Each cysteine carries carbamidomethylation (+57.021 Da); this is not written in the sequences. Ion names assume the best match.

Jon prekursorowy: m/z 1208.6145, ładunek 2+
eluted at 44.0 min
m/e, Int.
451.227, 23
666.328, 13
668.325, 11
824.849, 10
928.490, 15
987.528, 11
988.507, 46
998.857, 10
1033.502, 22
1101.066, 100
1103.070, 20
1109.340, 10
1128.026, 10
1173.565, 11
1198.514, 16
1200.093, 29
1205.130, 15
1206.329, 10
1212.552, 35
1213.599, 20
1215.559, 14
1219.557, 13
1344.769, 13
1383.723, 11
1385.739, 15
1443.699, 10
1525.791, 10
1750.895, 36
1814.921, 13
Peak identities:
* 988.51 = y9
* 1173.57 = y11 +AN
* 1383.72 = y13 +PL
* 1525.79 = y15 +AA
* 1750.90 = y17 +PQ
* 1101.07 = y21++
* 666.33 = b6
* 1033.50 = b10
* 1200.09 = parent-NH3++
* 451.23 = internal QPQP
Leading candidate: SQPQPQPQAAPLANSLNAGELER, 90%
Modifications: none
Molecular formula: C102H166N32O36
Calculated monoisotopic mass: 2415.2142 Da
Intensity explained: 53%
Backbone bonds with an ion: 6 of 22
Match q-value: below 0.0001
Order not fixed by the main ion series: S1-Q2, P3-Q6, P7-Q8, P11-L12, A13-N14, S15-R23

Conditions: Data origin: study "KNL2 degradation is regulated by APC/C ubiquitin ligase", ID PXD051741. The sample analysed here came from Arabidopsis thaliana. GS-tagged KNL2 was affinity-purified on IgG magnetic beads from PSB-D cell extracts, separated by SDS-PAGE, and the gel lanes were sliced and digested in-gel with trypsin. Peptides were run on a C18 nanoLC coupled to a maXis plus UHR-QTOF with DDA and CID. Sample conditions: extract: IgG bead affinity purification, in-gel tryptic digest. The digestion used trypsin. The instrument in this experiment was maXis.